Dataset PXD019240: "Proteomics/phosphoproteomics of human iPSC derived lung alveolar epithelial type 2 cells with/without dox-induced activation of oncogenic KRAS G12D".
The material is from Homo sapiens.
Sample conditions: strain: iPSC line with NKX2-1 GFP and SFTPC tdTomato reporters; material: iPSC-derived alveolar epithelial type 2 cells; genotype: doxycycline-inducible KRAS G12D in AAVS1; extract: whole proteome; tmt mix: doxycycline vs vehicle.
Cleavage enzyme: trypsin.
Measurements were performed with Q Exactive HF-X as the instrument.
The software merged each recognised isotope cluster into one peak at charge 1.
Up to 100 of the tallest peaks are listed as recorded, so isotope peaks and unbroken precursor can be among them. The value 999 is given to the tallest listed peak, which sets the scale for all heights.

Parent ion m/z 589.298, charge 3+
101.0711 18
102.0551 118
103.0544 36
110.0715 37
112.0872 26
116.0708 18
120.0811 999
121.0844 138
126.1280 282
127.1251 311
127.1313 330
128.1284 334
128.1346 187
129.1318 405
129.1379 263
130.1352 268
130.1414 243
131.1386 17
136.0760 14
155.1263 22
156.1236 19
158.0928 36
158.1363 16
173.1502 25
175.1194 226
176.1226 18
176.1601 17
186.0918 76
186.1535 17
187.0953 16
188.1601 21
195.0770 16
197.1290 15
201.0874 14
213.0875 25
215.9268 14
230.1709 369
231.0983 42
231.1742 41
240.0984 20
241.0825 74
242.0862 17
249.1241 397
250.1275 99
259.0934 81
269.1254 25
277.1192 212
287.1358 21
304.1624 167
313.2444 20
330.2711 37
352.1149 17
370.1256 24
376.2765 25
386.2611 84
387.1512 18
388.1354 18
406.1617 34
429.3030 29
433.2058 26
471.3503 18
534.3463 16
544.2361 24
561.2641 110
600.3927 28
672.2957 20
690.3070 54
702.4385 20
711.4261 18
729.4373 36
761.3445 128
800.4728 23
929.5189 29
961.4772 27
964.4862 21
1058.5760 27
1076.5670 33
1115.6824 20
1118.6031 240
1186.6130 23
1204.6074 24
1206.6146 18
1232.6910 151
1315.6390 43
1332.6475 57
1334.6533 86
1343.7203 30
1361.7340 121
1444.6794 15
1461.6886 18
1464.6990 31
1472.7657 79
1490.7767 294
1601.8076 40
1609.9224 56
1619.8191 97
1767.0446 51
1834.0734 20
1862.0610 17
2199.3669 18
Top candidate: FEEEIK[TMT6plex]AEQEER
P(correct): 99%
Not ruled out: none
Formula: C73[13C]4H121N18[15N]O28
Calculated monoisotopic mass: 1764.8733 Da
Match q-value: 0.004
From protein: EF-hand domain-containing protein D2 (EFHD2, Q96C19)
Protein positions: 207-218
Measured neutral mass: 1764.872 Da
Residues the ladder does not order: F1-E2, E4-I5
Fragment matches: 175.1194 y1 +R | 304.1624 y2 +E | 433.2058 y3 +E | 561.2641 y4 +Q | 690.3070 y5 +E | 761.3445 y6 +A | 1118.6031 y7 +K[TMT6plex] | 277.1192 b2 +FE | 406.1617 b3 +E | 158.0928 y1-NH3 | 287.1358 y2-NH3 | 544.2361 y4-NH3 | 672.2957 y5-H2O | 1058.5760 b7-H2O | 249.1241 a2 | 201.0874 AE internal | 231.0983 EE-CO internal | 241.0825 EE-H2O internal | 259.0934 EE internal | 370.1256 EEE-H2O internal | 387.1512 EQE internal | 388.1354 EEE internal | 429.3030 K[TMT6plex]A internal | 471.3503 IK[TMT6plex] internal | 600.3927 EIK[TMT6plex] internal | 729.4373 EEIK[TMT6plex] internal | 101.0711 imm Q | 102.0551 imm E | 112.0872 imm R-NH3 | 120.0811 imm F | 230.1709 intact tag | 126.1280 reporter ion | 127.1251 reporter ion | 127.1313 reporter ion | 128.1284 reporter ion | 128.1346 reporter ion | 129.1318 reporter ion | 129.1379 reporter ion | 130.1352 reporter ion | 130.1414 reporter ion | 131.1386 reporter ion | 121.0844 imm F isotope | 176.1226 y1 isotope | 231.1742 intact tag isotope | 242.0862 EE-H2O internal isotope | 250.1275 a2 isotope